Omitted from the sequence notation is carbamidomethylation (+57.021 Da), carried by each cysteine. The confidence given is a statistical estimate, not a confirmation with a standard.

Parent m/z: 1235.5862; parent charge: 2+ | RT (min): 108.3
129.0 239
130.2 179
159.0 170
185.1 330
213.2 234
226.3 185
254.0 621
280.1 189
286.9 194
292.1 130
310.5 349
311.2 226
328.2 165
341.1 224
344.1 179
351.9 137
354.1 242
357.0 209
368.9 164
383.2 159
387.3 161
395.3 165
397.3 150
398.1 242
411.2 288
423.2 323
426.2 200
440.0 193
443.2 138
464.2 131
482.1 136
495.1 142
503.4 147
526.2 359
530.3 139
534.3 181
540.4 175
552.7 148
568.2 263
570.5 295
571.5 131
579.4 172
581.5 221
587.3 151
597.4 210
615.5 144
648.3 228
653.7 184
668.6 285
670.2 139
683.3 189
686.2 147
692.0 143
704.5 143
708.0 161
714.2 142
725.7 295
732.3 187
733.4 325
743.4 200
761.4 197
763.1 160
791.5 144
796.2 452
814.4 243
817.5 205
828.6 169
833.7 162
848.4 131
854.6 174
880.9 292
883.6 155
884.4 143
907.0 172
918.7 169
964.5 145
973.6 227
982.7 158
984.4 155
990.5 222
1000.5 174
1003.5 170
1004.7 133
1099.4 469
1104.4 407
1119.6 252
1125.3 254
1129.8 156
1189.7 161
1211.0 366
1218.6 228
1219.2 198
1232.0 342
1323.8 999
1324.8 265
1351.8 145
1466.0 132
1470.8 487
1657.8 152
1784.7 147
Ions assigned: y2 310.5 | y3 423.2 | y4 570.5 | y5 733.4 | y7 990.5 | y8 1119.6 | y10 1323.8 | y11 1470.8 | y14 1784.7 | b6 615.5 | b7 686.2 | b8 743.4 | b9 814.4 | b10 1000.5 | b13 1351.8 | y7-NH3 973.6 | b6-H2O 597.4 | b10-H2O 982.7 | a6 587.3 | imm. W 159.0 | y4 iso1 571.5 | y10 iso1 1324.8
Peptide: ATVLDDAGAWFGFEQEYFLYK (99%)
Modified residues: none
Elemental formula: C119H160N24O34
Calculated monoisotopic mass: 2469.1529 Da
Error: +2.0 ppm
Backbone bonds with an ion: 12 of 20
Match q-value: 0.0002

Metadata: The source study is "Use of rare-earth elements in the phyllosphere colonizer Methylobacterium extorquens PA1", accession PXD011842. Sample origin: Methylorubrum extorquens PA1. Cells lysed in 8 M urea by sonication, reduced with TCEP, alkylated with iodoacetamide, trypsin-digested, C18-desalted; nanoLC on a 50 cm EASY-Spray C18 column, Orbitrap Fusion DDA top-speed with HCD and ion-trap MS2. The sample: strain: PA1; material: bacterial cells. The peptides come from proteins digested with trypsin. Spectra were acquired by HCD fragmentation; the instrument was Orbitrap Fusion. Fragment m/z values are accurate only to about 0.5.